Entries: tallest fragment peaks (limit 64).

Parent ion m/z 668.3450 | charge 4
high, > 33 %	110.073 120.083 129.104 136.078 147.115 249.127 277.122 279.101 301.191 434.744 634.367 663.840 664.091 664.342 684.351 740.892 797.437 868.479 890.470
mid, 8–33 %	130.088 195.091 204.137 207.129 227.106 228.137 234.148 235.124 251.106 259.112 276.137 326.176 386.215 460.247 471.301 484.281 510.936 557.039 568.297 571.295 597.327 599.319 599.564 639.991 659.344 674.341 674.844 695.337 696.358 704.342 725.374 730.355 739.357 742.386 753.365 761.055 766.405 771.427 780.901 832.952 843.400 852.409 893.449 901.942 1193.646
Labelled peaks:
147.115  y(1) +K
204.137  y(2) +G
301.191  y(3) +P
471.301  y(5) +GL
634.367  y(6) +Y
771.427  y(7) +H
386.215  y(7)++
868.479  y(8) +P
434.744  y(8)++
484.281  y(9)++ +V
1193.646  y(11) +PE
597.327  y(11)++
510.936  y(14)+++ +HEA
696.358  y(20)+++
761.055  y(22)+++ +GH
599.319  y(23)++++ +I
277.122  b(2) +EF
739.357  b(14)++
852.409  b(16)++ +PE
901.942  b(17)++ +V
129.104  y(1)-H2O
130.088  y(1)-NH3
259.112  b(2)-H2O
890.470  b(9)-H2O
730.355  b(14)-H2O++
843.400  b(16)-H2O++
249.127  a(2)
663.840  precursor-H2O++++
664.091  precursor-NH3++++
195.091  internal GH
207.129  internal PH-CO
227.106  internal PE
228.137  internal GIG
235.124  internal PH
326.176  internal PEV
568.297  internal PHYGL
110.073  immonium H
120.083  immonium F
136.078  immonium Y
664.342  precursor-NH3++++ 13C
Leading candidate: EFIGHGIGPTMHEAPEVPHYGLPGK
Confidence in the match: 0.99
PTMs: none | Formula: C122H180N32O34S | Calculated monoisotopic mass: 2669.3060 Da | Mass error: +16.8 ppm | Share of listed intensity explained: 72% | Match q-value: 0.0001 | Observed mass: 2669.351 Da | Residues the ladder does not order: E1-F2, G4-H5, G6-M11, H12-A14, P15-E16, G21-L22

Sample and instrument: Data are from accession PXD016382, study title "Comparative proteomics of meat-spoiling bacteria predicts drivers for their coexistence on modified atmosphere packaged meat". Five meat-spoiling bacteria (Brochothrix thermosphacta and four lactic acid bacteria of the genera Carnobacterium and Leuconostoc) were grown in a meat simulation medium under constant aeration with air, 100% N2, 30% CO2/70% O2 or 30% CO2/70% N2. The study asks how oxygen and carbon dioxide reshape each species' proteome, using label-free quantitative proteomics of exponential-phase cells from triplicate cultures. Conditions of this sample: material: bacterial cells; medium: meat simulation medium; time: exponential growth phase. Protease: trypsin. Instrument: Q Exactive HF-X (fragmentation by HCD).